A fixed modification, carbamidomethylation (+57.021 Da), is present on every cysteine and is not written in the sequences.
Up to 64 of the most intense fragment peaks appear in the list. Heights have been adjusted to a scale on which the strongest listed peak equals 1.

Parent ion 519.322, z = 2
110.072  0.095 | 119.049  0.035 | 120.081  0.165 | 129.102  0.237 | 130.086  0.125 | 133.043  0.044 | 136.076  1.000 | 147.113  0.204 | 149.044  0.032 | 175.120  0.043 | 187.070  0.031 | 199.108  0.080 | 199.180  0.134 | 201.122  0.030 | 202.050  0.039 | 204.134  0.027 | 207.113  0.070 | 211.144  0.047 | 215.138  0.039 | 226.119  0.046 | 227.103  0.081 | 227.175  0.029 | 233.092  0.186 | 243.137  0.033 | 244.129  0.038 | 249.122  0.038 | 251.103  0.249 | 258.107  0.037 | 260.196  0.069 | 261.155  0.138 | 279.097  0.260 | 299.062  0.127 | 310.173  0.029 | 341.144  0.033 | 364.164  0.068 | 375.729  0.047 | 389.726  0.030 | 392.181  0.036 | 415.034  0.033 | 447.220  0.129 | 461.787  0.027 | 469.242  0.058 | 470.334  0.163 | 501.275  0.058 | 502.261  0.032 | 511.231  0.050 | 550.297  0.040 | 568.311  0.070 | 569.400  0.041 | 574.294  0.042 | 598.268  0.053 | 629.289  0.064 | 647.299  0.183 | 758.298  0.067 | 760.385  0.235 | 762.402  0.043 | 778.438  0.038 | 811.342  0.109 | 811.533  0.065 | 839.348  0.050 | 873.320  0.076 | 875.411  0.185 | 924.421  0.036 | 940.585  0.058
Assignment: PENKVPLIK, 99%
Mods: none | Chemical formula: C48H84N12O13 | Intensity explained: 24% | Bonds covered: 7 of 8 | Stretches of unproven order: P6-L7
Assignments: 147.113 -> y1; 260.196 -> y2; 470.334 -> y4; 569.400 -> y5; 811.533 -> y7; 940.585 -> y8; 227.103 -> b2; 341.144 -> b3; 469.242 -> b4; 568.311 -> b5; 778.438 -> b7; 389.726 -> b7²⁺; 129.102 -> y1-H2O; 130.086 -> y1-NH3; 461.787 -> y8-H2O²⁺; 226.119 -> b4-H2O²⁺; 550.297 -> b5-H2O; 199.108 -> a2

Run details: Enzyme used for proteolysis: trypsin. The fragmentation method was HCD.